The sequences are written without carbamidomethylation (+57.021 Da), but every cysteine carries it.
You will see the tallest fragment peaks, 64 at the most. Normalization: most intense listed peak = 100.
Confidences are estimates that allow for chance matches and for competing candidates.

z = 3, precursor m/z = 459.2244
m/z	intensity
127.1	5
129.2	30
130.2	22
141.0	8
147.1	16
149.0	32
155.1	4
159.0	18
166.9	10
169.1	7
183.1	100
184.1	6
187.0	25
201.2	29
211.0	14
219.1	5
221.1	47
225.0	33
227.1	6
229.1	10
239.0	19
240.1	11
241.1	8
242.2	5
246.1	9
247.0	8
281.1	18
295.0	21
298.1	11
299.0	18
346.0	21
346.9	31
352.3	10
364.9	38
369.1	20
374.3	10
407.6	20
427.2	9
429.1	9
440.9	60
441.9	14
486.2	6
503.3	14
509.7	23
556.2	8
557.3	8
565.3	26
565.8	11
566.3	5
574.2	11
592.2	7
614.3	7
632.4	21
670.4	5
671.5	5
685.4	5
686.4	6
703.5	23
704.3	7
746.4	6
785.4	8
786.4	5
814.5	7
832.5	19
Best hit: EVEGEEAEEKVK
Certainty: 0.99
Modifications: none; Formula: C57H94N14O25; Mass error: -0.1 ppm; Matched intensity: 27%; Bonds covered: 9 of 11; Neutral mass: 1374.651 Da; Order not fixed by the main ion series: E1-V2, G4-E5
Interpreted peaks:
m/z 129.2: y(1)-18
m/z 147.1: y(1)
m/z 201.2: a(2)
m/z 211.0: b(2)-18
m/z 229.1: b(2)
m/z 246.1: y(2)
m/z 352.3: y(6)(2+)
m/z 374.3: y(3)
m/z 486.2: y(4)-17
m/z 503.3: y(4)
m/z 509.7: y(9)(2+)
m/z 574.2: y(10)(2+)
m/z 614.3: y(5)-18
m/z 632.4: y(5)
m/z 685.4: y(6)-18
m/z 686.4: y(6)-17
m/z 703.5: y(6)
m/z 704.3: y(6) 13C
m/z 814.5: y(7)-18
m/z 832.5: y(7)

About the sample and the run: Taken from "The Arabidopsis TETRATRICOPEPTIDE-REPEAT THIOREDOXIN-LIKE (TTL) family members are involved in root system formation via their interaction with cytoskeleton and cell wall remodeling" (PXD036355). The sample was sourced from Arabidopsis thaliana. Experimental condition: material: seedlings (2-week-old); extract: anti-GFP immunoprecipitate. The protease used was trypsin. What were the spectra measured on? Orbitrap Fusion. The fragment scans are low resolution (about ±0.5 m/z).